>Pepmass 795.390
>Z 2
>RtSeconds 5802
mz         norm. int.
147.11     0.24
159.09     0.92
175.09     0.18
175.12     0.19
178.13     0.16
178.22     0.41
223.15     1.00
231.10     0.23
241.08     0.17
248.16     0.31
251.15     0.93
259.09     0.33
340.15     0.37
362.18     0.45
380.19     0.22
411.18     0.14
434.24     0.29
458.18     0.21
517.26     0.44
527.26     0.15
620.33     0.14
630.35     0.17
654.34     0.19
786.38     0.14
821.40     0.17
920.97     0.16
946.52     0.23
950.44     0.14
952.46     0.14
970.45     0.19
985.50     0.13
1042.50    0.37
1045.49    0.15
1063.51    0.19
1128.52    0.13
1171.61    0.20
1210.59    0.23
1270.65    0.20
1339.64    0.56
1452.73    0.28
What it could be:
* HLEFIENSWWTK (prob. 0.99)
Formula: C76H104N18O20; Calculated monoisotopic mass: 1588.7674 Da; Intensity explained: 58%; Bonds covered: 10 of 11; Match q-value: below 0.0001; Protein: Lysosomal cobalamin transport escort protein LMBD1 (LMBRD1, Q9NUN5); Residues: 285-296; Organism: Homo sapiens; Precursor neutral mass: 1588.765 Da
Annotation: 147.11 -> y1; 248.16 -> y2; 434.24 -> y3; 620.33 -> y4; 821.40 -> y6; 950.44 -> y7; 1063.51 -> y8; 1210.59 -> y9; 1339.64 -> y10; 1452.73 -> y11; 251.15 -> b2; 380.19 -> b3; 527.26 -> b4; 970.45 -> b8; 362.18 -> b3-H2O; 952.46 -> b8-H2O; 223.15 -> a2; 786.38 -> p-H2O++; 159.09 -> immonium W

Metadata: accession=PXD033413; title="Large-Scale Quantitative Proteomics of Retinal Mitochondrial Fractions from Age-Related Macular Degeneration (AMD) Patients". Sample organism: Homo sapiens. The proteins had been digested by trypsin. Recorded on Orbitrap Fusion Lumos.